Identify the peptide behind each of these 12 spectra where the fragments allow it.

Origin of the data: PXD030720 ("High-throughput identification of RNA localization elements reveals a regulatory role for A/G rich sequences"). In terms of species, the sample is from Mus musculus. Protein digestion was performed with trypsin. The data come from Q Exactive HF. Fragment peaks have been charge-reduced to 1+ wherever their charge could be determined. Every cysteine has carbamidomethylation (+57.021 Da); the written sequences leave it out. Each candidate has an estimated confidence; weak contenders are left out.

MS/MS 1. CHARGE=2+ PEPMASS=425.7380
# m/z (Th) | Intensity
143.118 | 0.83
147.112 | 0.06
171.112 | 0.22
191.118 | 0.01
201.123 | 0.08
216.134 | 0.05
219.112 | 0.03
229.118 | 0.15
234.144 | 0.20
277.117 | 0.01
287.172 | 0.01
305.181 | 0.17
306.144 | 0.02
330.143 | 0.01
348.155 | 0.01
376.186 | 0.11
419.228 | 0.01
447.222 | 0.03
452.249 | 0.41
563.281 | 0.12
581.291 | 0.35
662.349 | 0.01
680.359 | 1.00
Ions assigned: 147.11 y1 +K, 234.14 y2 +S, 305.18 y3 +A, 452.25 y4 +F, 581.29 y5 +E, 680.36 y6 +V, 171.11 b2 +GI, 216.13 y2-H2O, 287.17 y3-H2O, 563.28 y5-H2O, 662.35 y6-H2O, 143.12 a2, 191.12 int(FA-CO), 201.12 int(VE-CO), 219.11 int(FA), 229.12 int(VE), 277.12 int(EF), 306.14 int(FAS), 330.14 int(EFA-H2O), 348.16 int(EFA), 376.19 int(VEF), 447.22 int(VEFA)
ID: GIVEFASK - 99%
Formula: C39H63N9O12; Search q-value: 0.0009; Organism: Mus musculus; Neutral mass: 849.461 Da

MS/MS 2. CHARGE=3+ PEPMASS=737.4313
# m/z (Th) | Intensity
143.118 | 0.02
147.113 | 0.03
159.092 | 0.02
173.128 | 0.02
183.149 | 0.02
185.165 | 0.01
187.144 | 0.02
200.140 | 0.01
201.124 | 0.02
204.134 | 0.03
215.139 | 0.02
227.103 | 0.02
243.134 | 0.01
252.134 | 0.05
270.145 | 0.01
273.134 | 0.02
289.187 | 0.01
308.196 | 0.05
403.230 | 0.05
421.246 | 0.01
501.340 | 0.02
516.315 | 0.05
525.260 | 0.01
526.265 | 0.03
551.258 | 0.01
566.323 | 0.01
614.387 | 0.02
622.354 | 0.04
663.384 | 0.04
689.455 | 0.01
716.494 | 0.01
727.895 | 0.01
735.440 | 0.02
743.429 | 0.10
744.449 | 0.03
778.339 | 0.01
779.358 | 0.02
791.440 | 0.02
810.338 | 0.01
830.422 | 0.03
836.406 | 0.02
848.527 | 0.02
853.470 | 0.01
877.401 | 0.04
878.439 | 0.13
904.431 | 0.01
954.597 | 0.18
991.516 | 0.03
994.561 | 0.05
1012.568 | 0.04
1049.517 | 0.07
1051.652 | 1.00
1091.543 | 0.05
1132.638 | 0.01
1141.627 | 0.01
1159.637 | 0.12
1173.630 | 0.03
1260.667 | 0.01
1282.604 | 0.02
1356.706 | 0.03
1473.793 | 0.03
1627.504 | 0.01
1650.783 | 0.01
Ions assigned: 147.11 y1 +K, 204.13 y2 +G, 501.34 y5 +ALL, 954.60 y10, 1051.65 y11 +P, 614.39 b6, 743.43 b7 +E, 1012.57 b10 +PAT, 1159.64 b11 +F, 994.56 b10-H2O, 1141.63 b11-H2O, 173.13 int(TV-CO), 201.12 int(TV), 227.10 int(EP), 252.13 int(PAT-H2O), 270.15 int(PAT), 308.20 int(PPI)
ID: LK(+14.02)SATVEPATFPPISGVALLGK - 35%
Neutral mass: 2209.272 Da

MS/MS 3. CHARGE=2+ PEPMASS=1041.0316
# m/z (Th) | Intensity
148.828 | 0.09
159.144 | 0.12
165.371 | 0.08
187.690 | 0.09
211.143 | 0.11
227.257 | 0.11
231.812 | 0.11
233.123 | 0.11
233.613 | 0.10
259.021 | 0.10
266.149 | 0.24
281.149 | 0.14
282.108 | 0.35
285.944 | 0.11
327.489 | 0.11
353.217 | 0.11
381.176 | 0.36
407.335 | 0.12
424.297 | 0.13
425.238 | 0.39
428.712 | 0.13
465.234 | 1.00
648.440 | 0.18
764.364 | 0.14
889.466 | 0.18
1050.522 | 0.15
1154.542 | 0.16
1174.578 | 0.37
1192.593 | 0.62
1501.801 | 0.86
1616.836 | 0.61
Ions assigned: 281.15 y2 +VY, 465.23 y4 +PS, 889.47 y8, 1192.59 b11, 1501.80 b14 +PLV, 1616.84 b15 +D, 1174.58 b11-H2O, 211.14 int(IP), 425.24 int(PLVD)
ID: IDSIPHLNNSTPLVDPSVY - 60%
Neutral mass: 2080.049 Da

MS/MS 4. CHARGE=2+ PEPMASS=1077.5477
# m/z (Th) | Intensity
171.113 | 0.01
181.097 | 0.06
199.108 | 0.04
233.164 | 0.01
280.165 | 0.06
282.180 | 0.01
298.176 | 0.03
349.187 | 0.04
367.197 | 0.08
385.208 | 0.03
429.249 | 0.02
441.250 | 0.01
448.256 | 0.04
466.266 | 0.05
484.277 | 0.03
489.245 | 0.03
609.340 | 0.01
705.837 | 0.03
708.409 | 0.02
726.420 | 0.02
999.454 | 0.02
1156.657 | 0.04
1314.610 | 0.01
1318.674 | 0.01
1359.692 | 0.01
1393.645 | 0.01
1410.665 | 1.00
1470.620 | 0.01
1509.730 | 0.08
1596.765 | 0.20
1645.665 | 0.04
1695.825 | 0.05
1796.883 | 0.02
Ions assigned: 999.45 y7, 1410.67 y11, 705.84 y11^2+, 1509.73 y12 +V, 1596.77 y13 +S, 1695.83 y14 +V, 1796.88 y15 +T, 489.25 y3-NH3, 1393.65 y11-NH3, 441.25 b4-H2O, 726.42 b7-H2O, 233.16 a2, 171.11 int(PT-CO), 181.10 int(PT-H2O), 199.11 int(PT), 280.17 int(PTV-H2O), 298.18 int(PTV), 385.21 int(PTVS), 484.28 int(PTVSV)
ID: LFPTVSVPSNLNYSEW(+31.99)LR - 35%
Neutral mass: 2153.081 Da

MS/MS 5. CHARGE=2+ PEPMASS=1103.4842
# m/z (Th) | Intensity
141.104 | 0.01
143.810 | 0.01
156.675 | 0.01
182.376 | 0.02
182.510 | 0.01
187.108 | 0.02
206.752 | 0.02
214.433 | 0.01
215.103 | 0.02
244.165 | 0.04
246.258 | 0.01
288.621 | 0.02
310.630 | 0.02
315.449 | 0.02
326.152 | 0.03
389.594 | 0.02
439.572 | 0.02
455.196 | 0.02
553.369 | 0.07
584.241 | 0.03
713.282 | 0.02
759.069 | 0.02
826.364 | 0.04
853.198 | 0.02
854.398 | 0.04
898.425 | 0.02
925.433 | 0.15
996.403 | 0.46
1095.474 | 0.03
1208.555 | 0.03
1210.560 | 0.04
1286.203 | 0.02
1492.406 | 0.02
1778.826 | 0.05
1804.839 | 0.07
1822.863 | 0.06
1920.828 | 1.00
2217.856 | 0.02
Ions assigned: 244.17 y2 +PK, 996.40 y9, 1095.47 y10 +V, 1208.56 y11 +I, 1920.83 y17, 215.10 b2 +DV, 1210.56 b11, 898.43 y9-H3PO4, 1822.86 y17-H3PO4, 187.11 a2, 326.15 int(PPM), 455.20 int(PPME), 584.24 int(PPMEE), 713.28 int(PPMEEE)
ID: DVAPPMEEEIVPGNDTTS(+79.97)PK - 60%; alternatively DVAPPMEEEIVPGNDTT(+79.97)SPK - 15%; alternatively DVAPPMEEEIVPGNDT(+79.97)TSPK - 15%
The fragments leave the site open.
Organism: Mus musculus; Neutral mass: 2204.954 Da

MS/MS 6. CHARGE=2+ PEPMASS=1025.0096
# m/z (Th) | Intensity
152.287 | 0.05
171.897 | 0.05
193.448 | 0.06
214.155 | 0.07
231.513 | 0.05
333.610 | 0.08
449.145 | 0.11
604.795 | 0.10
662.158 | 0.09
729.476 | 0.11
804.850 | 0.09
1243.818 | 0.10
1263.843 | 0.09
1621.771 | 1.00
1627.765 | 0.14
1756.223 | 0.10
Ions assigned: no ion series assigned
ID: no reliable match
Neutral mass: 2048.005 Da

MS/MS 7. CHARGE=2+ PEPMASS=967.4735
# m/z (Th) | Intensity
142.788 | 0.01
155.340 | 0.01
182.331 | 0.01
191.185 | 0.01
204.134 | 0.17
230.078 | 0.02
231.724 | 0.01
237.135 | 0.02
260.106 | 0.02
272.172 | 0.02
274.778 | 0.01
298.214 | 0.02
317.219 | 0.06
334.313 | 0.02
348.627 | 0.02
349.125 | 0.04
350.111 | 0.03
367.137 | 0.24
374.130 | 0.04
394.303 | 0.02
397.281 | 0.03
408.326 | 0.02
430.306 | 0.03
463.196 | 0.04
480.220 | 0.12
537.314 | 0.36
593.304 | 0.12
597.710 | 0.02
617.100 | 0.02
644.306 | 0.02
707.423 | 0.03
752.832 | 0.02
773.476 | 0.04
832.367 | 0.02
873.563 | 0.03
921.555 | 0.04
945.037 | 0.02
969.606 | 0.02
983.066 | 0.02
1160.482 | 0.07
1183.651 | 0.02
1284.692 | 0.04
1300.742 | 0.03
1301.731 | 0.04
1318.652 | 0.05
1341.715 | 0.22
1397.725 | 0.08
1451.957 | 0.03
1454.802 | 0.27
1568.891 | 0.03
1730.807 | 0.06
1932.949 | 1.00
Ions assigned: 204.13 y2 +GK, 317.22 y3 +I, 430.31 y4 +L, 773.48 y7 +IET, 374.13 b4, 752.83 b13^2+, 1730.81 b15 +LI, 1284.69 y11-NH3
ID: GSNDMQYQ(+0.98)HVIETLIGK - 35%; alternatively GSNDMQYQHVIETLIGK with an M+1 precursor - 25%; alternatively GSNDMQ(+0.98)YQHVIETLIGK - 5%
Neutral mass: 1932.932 Da

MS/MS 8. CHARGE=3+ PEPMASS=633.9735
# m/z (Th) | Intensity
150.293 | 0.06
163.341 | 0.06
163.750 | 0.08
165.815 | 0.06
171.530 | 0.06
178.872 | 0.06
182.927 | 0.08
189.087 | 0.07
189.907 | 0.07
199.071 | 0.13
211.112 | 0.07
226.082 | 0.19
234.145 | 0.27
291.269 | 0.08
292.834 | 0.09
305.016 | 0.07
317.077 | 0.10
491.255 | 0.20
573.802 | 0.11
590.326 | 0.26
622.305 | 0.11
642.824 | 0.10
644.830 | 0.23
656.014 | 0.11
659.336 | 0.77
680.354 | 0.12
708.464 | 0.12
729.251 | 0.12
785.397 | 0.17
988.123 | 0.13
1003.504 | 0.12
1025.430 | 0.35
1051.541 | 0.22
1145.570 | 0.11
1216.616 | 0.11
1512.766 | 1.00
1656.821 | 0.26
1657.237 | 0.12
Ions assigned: 234.15 y2 +SK, 659.34 y7, 1003.50 y10 +ESK, 1145.57 y12 +AA, 1216.62 y13 +A, 1512.77 y17, 785.40 y18^2+ +G, 1656.82 y19 +S, 226.08 b2-H2O
ID: ENSGPGAAAAAESKPAAGESK - 90%
Formula: C77H126N24O32; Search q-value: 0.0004; Organism: Mus musculus; Neutral mass: 1898.899 Da

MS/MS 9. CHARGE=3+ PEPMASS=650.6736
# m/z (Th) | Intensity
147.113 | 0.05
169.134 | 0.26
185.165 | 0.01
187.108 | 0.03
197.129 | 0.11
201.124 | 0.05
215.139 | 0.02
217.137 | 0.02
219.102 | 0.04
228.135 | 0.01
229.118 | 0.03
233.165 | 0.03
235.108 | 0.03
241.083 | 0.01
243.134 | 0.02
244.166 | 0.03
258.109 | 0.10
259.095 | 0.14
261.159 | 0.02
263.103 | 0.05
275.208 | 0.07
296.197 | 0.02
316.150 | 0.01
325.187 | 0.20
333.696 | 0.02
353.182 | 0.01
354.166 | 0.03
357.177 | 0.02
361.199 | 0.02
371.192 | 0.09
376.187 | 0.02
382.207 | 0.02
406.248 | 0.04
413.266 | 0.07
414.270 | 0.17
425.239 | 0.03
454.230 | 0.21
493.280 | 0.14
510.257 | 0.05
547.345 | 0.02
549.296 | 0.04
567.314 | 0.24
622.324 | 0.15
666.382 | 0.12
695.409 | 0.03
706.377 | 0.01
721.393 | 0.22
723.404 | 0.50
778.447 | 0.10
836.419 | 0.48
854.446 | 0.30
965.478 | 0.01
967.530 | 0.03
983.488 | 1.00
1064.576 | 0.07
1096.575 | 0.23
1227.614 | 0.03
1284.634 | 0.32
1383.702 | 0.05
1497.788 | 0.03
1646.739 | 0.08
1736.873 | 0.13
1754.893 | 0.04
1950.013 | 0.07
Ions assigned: 147.11 y1 +K, 275.21 y2 +K, 406.25 y3 +M, 493.28 y4 +S, 622.32 y5 +E, 721.39 y6 +V, 361.20 y6^2+, 836.42 y7 +D, 983.49 y8 +F, 1096.58 y9 +I, 1227.61 y10 +M, 1284.63 y11 +G, 1383.70 y12 +V, 197.13 b2 +PV, 325.19 b3 +Q, 454.23 b4 +E, 567.31 b5 +L, 666.38 b6 +V, 723.40 b7 +G, 854.45 b8 +M, 967.53 b9 +I, 965.48 y8-H2O, 1736.87 y15-NH3, 706.38 b7-NH3, 169.13 a2, 695.41 a7, 1950.01 p, 201.12 int(VE-CO), 215.14 int(EL-CO), 228.14 int(VQ), 229.12 int(VE), 233.17 int(IF-CO), 235.11 int(FD-CO), 243.13 int(EL), 258.11 int(QE), 261.16 int(IF), 263.10 int(FD), 316.15 int(VES), 353.18 int(QEL-H2O), 357.18 int(VQE), 371.19 int(QEL), 376.19 int(IFD)
ID: PVQELVGMIFDVESMKK - 99%
Formula: C87H144N20O26S2; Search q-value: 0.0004; Organism: Mus musculus; Neutral mass: 1948.999 Da

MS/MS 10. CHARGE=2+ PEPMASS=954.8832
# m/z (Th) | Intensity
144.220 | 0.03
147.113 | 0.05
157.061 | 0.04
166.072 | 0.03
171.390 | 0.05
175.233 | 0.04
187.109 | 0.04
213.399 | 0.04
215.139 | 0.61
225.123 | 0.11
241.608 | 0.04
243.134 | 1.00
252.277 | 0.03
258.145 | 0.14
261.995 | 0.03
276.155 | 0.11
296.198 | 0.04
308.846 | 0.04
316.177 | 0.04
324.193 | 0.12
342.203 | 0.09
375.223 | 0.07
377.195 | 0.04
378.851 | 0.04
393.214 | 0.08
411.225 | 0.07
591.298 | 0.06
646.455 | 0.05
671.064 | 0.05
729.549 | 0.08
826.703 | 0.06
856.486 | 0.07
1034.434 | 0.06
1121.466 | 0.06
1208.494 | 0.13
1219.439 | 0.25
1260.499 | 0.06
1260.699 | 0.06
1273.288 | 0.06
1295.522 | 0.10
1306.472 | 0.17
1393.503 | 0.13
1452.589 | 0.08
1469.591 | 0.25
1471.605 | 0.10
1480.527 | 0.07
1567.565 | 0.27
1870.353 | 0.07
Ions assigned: 147.11 y1 +K, 276.16 y2 +E, 375.22 y3 +V, 591.30 y5 +SE, 1219.44 y11, 1306.47 y12 +S, 1393.50 y13 +S, 1480.53 y14 +S, 1567.57 y15 +S, 243.13 b2 +EL, 342.20 b3 +V, 258.15 y2-H2O, 1034.43 y10-H3PO4, 1121.47 y11-H3PO4, 1208.49 y12-H3PO4, 1295.52 y13-H3PO4, 1469.59 y15-H3PO4, 225.12 b2-H2O, 324.19 b3-H2O, 411.23 b4-H2O, 215.14 a2, 187.11 int(VS)
ID: ELVSSSSSGS(+79.97)DSDSEVEK - 45%; alternatively ELVSSSSSGSDS(+79.97)DSEVEK - 40%; alternatively ELVSSSSS(+79.97)GSDSDSEVEK - 5%
The fragments leave the site open.
Organism: Mus musculus; Neutral mass: 1907.752 Da

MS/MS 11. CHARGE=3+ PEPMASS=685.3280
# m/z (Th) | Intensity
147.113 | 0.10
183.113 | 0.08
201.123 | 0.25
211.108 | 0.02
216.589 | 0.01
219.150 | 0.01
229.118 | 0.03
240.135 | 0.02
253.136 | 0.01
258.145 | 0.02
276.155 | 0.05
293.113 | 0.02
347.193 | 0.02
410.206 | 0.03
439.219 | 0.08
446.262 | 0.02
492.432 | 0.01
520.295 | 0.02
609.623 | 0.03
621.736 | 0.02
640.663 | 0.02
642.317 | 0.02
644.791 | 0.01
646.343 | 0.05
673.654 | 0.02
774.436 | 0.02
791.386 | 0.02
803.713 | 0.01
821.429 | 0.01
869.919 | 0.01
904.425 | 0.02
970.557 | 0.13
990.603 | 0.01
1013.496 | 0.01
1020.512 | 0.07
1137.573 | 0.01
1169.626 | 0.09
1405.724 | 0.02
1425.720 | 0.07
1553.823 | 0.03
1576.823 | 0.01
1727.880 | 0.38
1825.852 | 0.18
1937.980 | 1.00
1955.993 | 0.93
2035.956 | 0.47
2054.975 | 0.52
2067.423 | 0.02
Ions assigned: 147.11 y1 +K, 276.16 y2 +E, 347.19 y3 +A, 446.26 y4 +V, 646.34 y6 +AE, 774.44 y7 +K, 970.56 y9 +PV, 869.92 y15^2+, 1825.85 y16 +S, 642.32 y17^3+ +V, 229.12 b2 +EV, 258.15 y2-H2O, 520.30 y10-H3PO4^2+, 1425.72 y13-H3PO4, 1553.82 y14-H3PO4, 1727.88 y16-H3PO4, 904.43 y16-H2O^2+, 211.11 b2-H2O, 201.12 a2
ID: EVSSKEEQS(+79.97)PVKAEVAEK - 98%
Formula: C83H141N22O36P; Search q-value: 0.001; Organism: Mus musculus; Neutral mass: 2052.962 Da

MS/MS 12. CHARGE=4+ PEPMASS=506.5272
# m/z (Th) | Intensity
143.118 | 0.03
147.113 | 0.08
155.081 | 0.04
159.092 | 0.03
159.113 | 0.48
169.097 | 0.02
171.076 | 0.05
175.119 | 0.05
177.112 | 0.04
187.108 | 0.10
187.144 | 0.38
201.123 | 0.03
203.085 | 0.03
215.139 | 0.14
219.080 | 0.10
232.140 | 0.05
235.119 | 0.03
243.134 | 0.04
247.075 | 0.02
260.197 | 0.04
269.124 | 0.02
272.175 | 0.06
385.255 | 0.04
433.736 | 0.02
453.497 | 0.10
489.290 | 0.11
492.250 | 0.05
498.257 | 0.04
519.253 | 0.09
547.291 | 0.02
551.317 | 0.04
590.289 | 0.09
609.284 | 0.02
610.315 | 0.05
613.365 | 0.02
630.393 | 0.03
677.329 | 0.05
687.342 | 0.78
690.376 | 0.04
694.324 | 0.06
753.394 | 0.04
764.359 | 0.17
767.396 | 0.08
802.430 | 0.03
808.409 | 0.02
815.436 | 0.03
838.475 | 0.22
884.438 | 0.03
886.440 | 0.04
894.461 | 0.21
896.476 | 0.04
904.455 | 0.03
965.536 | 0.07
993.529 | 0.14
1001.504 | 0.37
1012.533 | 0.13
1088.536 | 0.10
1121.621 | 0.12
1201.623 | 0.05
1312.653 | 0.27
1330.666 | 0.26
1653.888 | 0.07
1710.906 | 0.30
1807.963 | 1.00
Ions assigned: 175.12 y1 +R, 232.14 y2 +G, 519.25 y5 +ASE, 590.29 y6 +A, 687.34 y7 +P, 815.44 y8 +K, 1653.89 y15, 1710.91 y16 +G, 1807.96 y17 +P, 215.14 b2 +TL, 187.14 a2, 155.08 int(PG), 169.10 int(PA)
ID: TLPGMNRPIQVKPAASEGR with an M+1 precursor - 95%
Formula: C86H148N28O26S; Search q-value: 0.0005; Organism: Mus musculus; Neutral mass: 2022.080 Da (M+1 peak)